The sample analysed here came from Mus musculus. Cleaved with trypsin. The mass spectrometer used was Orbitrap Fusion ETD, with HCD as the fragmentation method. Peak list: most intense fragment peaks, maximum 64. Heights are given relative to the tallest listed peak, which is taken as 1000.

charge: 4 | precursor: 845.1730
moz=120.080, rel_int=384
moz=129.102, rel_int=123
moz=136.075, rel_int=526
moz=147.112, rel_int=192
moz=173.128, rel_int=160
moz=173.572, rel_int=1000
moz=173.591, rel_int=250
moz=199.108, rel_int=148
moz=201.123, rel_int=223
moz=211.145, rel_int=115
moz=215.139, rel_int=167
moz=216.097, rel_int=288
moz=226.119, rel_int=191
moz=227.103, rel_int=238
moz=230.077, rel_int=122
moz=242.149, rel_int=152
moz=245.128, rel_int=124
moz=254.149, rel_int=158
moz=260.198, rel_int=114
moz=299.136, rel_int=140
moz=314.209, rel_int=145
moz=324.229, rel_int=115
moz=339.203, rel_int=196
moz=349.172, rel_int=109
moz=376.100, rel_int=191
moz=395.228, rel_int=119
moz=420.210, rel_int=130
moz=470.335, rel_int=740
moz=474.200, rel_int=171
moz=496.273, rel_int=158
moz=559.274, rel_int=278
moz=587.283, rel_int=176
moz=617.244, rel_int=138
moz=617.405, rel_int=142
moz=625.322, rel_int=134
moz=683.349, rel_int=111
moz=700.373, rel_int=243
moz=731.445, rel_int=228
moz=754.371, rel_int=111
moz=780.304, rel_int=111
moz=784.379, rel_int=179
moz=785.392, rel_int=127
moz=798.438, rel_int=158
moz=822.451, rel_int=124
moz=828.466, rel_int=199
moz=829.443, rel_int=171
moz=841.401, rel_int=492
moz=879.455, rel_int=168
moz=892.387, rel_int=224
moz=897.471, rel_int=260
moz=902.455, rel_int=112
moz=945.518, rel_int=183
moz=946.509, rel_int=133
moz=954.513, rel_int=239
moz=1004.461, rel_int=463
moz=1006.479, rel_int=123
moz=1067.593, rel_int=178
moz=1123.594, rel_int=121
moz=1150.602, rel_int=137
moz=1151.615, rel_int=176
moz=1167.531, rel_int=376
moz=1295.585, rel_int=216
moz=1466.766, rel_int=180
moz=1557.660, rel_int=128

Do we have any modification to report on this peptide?
Yes, modified as follows: methylthio (MMTS) blocking on C18.

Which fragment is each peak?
{"147.112": "y1", "395.228": "y3", "496.273": "y4", "625.322": "y5", "754.371": "y6", "841.401": "y7", "1004.461": "y8", "1167.531": "y9", "1295.585": "y10", "1557.660": "y12", "892.387": "y14^2", "216.097": "b2", "559.274": "b5", "784.379": "b7", "897.471": "b8", "129.102": "y1-H2O", "299.136": "b3-H2O", "879.455": "b8-H2O", "1150.602": "b11-H2O", "1151.615": "b11-NH3", "314.209": "int(SIL)", "339.203": "int(PQI)", "376.100": "int(PEC(+45.99))", "617.244": "int(PEC(+45.99)LQ)", "780.304": "int(PEC(+45.99)LQY)", "120.080": "F immonium", "136.075": "Y immonium"}

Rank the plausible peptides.
SQTLEPQILASILVTPEC(+45.99)LQYYSEETFTK [90%]

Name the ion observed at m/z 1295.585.
Peak at m/z 1295.585, assigned y10: the last 10 residues (QYYSEETFTK), charge 1+.

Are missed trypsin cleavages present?
The peptide contains none.